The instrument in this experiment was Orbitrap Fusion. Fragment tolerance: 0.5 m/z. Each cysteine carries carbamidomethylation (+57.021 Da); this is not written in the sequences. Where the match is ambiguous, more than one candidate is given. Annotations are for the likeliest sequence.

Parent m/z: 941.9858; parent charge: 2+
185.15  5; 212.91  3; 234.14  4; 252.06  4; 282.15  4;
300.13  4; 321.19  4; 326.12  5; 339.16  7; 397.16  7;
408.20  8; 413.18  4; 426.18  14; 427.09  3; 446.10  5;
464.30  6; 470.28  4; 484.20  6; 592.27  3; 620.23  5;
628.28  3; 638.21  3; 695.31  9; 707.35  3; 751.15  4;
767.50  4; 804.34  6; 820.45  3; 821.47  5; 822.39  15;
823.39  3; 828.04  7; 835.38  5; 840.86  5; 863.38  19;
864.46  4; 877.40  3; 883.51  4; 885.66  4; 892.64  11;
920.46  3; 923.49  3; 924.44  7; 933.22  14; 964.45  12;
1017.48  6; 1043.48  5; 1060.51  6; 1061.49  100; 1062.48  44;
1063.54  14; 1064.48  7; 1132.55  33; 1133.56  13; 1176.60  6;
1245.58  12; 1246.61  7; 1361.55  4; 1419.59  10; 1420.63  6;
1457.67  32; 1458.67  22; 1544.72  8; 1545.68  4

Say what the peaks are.
282.15 y2 | 470.28 y4 | 695.31 y6 | 863.38 y8 | 964.45 y9 | 1061.49 y10 | 1132.55 y11 | 1245.58 y12 | 1457.67 y14 | 1544.72 y15 | 339.16 b3 | 426.18 b4 | 638.21 b6 | 822.39 b8 | 1043.48 y10-H2O | 321.19 b3-H2O | 408.20 b4-H2O | 620.23 b6-H2O | 804.34 b8-H2O | 933.22 precursor-H2O²⁺ | 427.09 b4 isotope | 823.39 b8 isotope | 864.46 y8 isotope | 1062.48 y10 isotope | 1133.56 y11 isotope | 1246.61 y12 isotope | 1458.67 y14 isotope | 1545.68 y15 isotope

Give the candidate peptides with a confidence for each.
SDK(+8.01)SPDLAPTPAPQSTPR(+10.01) [secure, 99%]

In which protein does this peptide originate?
Eukaryotic translation initiation factor 2A (EIF2A, Q9BY44), residues 503 to 520.

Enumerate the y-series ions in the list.
y2, y4, y6, y8, y9, y10, y11, y12, y14 and y15.

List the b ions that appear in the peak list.
b3, b4, b6 and b8.